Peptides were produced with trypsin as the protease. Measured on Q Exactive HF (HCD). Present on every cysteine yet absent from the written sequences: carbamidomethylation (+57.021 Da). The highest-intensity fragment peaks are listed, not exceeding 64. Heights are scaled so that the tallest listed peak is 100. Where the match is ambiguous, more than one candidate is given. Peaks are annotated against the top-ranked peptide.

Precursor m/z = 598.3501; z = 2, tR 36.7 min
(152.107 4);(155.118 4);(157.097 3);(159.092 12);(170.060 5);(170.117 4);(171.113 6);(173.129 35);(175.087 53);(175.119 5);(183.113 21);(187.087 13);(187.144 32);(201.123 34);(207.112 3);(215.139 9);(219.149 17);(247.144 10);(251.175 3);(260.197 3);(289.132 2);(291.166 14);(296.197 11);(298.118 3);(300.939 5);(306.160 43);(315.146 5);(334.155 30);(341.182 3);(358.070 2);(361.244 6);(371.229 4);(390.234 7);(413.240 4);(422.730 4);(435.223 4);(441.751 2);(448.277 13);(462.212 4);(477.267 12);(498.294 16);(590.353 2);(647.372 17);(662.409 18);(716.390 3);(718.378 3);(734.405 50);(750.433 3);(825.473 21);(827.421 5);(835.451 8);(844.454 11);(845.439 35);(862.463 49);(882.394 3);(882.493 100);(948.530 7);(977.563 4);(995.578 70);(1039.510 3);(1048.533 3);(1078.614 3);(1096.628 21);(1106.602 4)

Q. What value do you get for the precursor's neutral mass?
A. The neutral mass is 1194.686 Da, from (m/z − 1.00728) × 2.

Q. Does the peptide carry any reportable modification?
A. Yes, modified as follows: hydroxyisobutyrylation on K6.

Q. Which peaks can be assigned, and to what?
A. [(882.493, "y7"), (995.578, "y8"), (173.129, "a2"), (201.123, "b2"), (187.144, "int(TL-28)"), (183.113, "b2-18"), (825.473, "y6"), (1096.628, "y9"), (662.409, "y5"), (498.294, "y8^2"), (448.277, "y4"), (296.197, "b3-18"), (215.139, "int(TL)"), (835.451, "b7"), (361.244, "y3"), (171.113, "int(LG)"), (435.223, "int(GYK(hib))"), (413.240, "y6^2"), (371.229, "b4"), (977.563, "y8-18"), (1078.614, "y9-18"), (260.197, "y2"), (441.751, "y7^2")]

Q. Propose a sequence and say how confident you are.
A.
  VTLGYK(hib)STLK - 0.90

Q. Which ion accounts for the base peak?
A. The peak at m/z 882.493 comes from y7, that is, the last 7 residues (GYKSTLK), charge 1+.

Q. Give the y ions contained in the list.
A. y2, y3, y4, y5, y6, y7, y8 and y9.

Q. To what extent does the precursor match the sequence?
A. Against the calculated m/z of 598.3503, the error is -0.3 ppm.

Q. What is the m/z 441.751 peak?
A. At m/z 441.751 the ion is y7^2, which denotes the last 7 residues (GYKSTLK), charge 2+.